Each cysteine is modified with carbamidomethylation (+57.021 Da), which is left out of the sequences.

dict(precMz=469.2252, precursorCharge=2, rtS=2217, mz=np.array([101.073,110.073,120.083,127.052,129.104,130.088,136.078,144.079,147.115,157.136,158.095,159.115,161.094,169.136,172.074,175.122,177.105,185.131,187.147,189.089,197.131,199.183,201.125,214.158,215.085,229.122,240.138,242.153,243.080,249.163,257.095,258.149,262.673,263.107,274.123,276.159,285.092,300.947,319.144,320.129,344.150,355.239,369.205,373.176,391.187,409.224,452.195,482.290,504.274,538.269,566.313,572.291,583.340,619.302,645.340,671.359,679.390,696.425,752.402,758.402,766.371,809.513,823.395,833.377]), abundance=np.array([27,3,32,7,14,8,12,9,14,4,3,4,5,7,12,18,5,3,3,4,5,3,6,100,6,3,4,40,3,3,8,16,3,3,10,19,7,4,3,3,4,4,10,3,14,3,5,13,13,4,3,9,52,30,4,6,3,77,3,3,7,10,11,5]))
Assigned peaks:
120.08 → Imm-F
129.10 → y(1)-H2O
130.09 → y(1)-NH3
144.08 → a(2)
147.12 → y(1)
172.07 → b(2)
258.15 → y(2)-H2O
276.16 → y(2)
319.14 → b(3)
320.13 → int. GFD
344.15 → int. DID
373.18 → y(3)-H2O
391.19 → y(3)
504.27 → y(4)
619.30 → y(5)
766.37 → y(6)
823.40 → y(7)
Candidates, best first:
1. NGFDIDEK (prob. 0.99)
Calculated monoisotopic mass: 936.4189 Da; Error: +18.1 ppm; Share of listed intensity explained: 29%; From protein: Uncharacterized protein (CNY62_02905, A0A291BW23); Location: 1101-1108; Species: Brochothrix thermosphacta; Order not fixed by the main ion series: none

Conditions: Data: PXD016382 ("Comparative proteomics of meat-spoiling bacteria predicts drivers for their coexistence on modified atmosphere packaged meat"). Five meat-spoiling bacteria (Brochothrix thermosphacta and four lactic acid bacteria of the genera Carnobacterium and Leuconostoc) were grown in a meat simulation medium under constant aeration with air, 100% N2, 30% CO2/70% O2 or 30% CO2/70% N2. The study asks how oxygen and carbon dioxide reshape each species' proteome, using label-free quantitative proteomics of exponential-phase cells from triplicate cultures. Conditions of this sample: material: bacterial cells; medium: meat simulation medium; time: exponential growth phase. Digestion protease: trypsin. Precursors were fragmented using HCD; instrument: Q Exactive HF-X.